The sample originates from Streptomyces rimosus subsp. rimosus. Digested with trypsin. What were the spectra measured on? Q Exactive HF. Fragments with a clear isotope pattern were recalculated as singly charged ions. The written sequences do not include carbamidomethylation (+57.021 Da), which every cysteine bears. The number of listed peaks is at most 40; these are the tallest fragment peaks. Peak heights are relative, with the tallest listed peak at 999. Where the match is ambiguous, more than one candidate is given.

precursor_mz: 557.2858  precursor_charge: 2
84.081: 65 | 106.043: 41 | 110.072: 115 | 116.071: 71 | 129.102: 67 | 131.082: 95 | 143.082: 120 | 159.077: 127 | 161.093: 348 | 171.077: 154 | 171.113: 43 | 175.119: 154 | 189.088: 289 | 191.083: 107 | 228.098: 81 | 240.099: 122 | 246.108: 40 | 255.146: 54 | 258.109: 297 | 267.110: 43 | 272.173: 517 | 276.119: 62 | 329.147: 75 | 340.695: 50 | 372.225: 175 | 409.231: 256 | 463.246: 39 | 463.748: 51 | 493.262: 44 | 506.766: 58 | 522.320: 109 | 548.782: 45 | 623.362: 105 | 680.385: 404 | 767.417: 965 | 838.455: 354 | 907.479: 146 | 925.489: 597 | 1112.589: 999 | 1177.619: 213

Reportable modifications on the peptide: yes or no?
No reportable modification.

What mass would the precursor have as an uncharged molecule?
The value is 1112.557 Da, the product of (m/z − 1.00728) and 2.

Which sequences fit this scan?
* TSSASGTIHPR (0.99)

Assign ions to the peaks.
- 110.072: immonium H
- 131.082: internal-SA-CO
- 159.077: internal-SA
- 161.093: a2
- 171.077: b2-H2O
- 175.119: y1
- 189.088: b2
- 228.098: internal-SSA-H2O
- 246.108: internal-SSA
- 255.146: y2-NH3
- 258.109: b3-H2O
- 272.173: y2
- 276.119: b3
- 329.147: b4-H2O
- 340.695: y6²⁺
- 409.231: y3
- 463.246: y9²⁺
- 506.766: y10²⁺
- 522.320: y4
- 623.362: y5
- 680.385: y6
- 767.417: y7
- 838.455: y8
- 907.479: y9-H2O
- 925.489: y9